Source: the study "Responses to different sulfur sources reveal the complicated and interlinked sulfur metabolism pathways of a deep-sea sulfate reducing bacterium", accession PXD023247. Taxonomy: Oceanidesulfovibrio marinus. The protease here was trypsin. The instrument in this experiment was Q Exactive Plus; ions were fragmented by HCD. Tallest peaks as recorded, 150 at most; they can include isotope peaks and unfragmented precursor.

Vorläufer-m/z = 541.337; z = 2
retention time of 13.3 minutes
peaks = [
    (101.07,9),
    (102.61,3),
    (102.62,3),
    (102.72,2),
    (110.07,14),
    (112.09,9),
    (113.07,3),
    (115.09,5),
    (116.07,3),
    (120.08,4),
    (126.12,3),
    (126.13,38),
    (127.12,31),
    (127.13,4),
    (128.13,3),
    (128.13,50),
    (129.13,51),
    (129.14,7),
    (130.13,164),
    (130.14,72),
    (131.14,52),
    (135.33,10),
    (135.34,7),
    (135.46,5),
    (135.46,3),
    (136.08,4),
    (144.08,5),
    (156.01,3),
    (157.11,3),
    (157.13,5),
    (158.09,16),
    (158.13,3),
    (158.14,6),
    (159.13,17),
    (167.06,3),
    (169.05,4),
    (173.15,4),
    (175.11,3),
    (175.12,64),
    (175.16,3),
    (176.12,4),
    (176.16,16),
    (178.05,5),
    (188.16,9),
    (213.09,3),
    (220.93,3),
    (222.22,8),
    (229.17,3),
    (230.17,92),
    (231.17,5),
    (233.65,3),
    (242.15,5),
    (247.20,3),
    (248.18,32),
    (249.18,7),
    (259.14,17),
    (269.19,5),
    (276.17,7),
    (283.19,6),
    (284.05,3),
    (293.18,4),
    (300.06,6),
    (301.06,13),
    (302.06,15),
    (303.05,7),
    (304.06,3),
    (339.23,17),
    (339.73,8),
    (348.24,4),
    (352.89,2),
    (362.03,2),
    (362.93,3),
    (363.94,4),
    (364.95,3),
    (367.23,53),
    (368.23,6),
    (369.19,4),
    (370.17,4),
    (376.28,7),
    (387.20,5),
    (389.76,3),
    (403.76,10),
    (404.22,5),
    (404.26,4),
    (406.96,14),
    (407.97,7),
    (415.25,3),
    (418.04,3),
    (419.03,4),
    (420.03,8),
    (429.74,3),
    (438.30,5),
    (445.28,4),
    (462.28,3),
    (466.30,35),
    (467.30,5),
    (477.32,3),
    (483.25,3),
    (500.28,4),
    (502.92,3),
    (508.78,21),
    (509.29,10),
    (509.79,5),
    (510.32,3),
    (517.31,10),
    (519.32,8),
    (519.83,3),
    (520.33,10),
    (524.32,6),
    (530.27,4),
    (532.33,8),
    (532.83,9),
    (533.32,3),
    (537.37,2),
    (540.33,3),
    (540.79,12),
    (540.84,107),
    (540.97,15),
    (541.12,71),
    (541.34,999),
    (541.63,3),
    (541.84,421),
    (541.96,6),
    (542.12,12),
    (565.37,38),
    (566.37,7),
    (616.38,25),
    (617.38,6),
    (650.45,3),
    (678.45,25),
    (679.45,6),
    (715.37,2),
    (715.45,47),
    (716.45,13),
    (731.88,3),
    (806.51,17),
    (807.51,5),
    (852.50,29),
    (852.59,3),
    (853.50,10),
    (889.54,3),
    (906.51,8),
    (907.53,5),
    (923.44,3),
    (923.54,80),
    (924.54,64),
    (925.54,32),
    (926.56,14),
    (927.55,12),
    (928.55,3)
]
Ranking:
  [TMT6plex]-HVVLQTR	confident, 99%
Intensity explained: 73%
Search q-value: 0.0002
Measured neutral mass: 1080.659 Da
Order taken from the database: none
Fragment assignments: 101.07 is imm Q; 110.07 is imm H; 112.09 is imm R-NH3; 126.12 is reporter; 126.13 is reporter; 127.12 is reporter; 127.13 is reporter; 128.13 is reporter; 128.13 is reporter; 129.13 is reporter; 129.14 is reporter; 130.13 is reporter; 130.14 is reporter; 131.14 is reporter; 157.11 is y1-H2O; 158.09 is y1-NH3; 175.12 is y1; 176.12 is y1 iso1; 230.17 is whole tag; 231.17 is whole tag iso1; 242.15 is LQ internal; 259.14 is y2-NH3; 276.17 is y2; 339.23 is a1; 339.73 is b4++; 367.23 is b1; 368.23 is b1 iso1; 387.20 is y3-NH3; 403.76 is b5++; 404.22 is y3; 404.26 is b5++ iso1; 438.30 is a2; 445.28 is b6-H2O++; 466.30 is b2; 467.30 is b2 iso1; 500.28 is y4-NH3; 517.31 is y4; 532.33 is p-H2O++; 532.83 is p-NH3++; 533.32 is p-NH3++ iso1; 537.37 is a3; 541.34 is p++; 541.84 is p++ iso1; 565.37 is b3; 566.37 is b3 iso1; 616.38 is y5; 617.38 is y5 iso1; 650.45 is a4; 678.45 is b4; 679.45 is b4 iso1; 715.45 is y6; 716.45 is y6 iso1; 806.51 is b5; 807.51 is b5 iso1; 889.54 is b6-H2O